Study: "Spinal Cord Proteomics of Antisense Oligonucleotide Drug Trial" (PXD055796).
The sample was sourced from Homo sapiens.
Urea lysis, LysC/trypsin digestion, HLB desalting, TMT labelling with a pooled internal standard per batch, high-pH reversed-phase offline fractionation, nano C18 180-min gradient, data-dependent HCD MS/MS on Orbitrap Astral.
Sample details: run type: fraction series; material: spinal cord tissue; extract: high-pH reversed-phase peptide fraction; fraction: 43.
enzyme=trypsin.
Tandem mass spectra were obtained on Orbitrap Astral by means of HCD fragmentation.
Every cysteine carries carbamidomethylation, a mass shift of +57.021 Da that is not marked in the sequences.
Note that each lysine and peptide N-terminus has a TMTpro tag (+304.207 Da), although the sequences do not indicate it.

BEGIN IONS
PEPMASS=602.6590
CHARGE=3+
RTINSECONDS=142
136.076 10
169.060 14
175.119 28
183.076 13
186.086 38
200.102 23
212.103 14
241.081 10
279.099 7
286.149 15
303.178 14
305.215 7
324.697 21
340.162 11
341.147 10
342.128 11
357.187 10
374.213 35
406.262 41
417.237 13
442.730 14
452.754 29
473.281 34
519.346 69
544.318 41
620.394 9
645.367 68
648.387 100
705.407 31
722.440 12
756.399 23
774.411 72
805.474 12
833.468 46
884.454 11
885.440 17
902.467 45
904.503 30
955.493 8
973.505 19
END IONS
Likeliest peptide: TLEGQAQETAVAQR, probability 99%
Modified residues: only the fixed ones; Error: -2.9 ppm; Explained intensity: 83%; Cleavages seen: 13 of 13; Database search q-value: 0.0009; Protein: Protein AHNAK2 (AHNAK2, Q8IVF2); Residues: 423-436; Taxon: Homo sapiens; Neutral mass: 1804.955 Da; Residues whose order the peaks leave open: none
What each peak is: 648.387 is b3, 774.411 is y7, 519.346 is b2, 645.367 is y6, 833.468 is b5, 902.467 is y8, 544.318 is y5, 406.262 is b1, 186.086 is int(GQ), 374.213 is y3, 473.281 is y4, 705.407 is b4, 904.503 is b6, 175.119 is y1, 756.399 is y7-H2O, 200.102 is int(QA), 973.505 is y9, 885.440 is y8-NH3, 286.149 is y2-NH3, 303.178 is y2, 442.730 is y8-H2O 2+, 805.474 is a5, 884.454 is y8-H2O, 357.187 is y3-NH3, 620.394 is a3, 955.493 is y9-H2O, 305.215 is whole tag